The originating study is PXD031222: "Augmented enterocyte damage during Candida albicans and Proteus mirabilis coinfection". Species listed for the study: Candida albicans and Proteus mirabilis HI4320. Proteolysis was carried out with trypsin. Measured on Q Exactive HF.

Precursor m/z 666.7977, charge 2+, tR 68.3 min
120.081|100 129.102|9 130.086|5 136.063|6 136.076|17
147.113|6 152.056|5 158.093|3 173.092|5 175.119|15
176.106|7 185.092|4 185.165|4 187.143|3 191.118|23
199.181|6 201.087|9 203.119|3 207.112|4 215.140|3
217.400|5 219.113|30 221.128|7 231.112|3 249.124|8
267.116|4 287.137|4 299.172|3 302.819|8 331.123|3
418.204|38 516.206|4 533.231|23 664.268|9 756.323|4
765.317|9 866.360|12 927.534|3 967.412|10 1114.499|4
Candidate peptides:
1. FAFTTTMN[Deamidated]GGER (almost certain)
Mods: deamidation on N8; Precursor error: -0.6 ppm; Explained intensity: 70%; Cleavages seen: 8 of 11; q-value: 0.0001; Neutral mass: 1331.581 Da
Peak labels: 120.081 is imm. F; 158.093 is y1-NH3; 175.119 is y1; 191.118 is a2; 219.113 is b2; 221.128 is internal FT-CO; 231.112 is internal FT-H2O; 249.124 is internal FT; 287.137 is y2-NH3; 418.204 is y4; 516.206 is y5-NH3; 533.231 is y5; 664.268 is y6; 765.317 is y7; 866.360 is y8; 967.412 is y9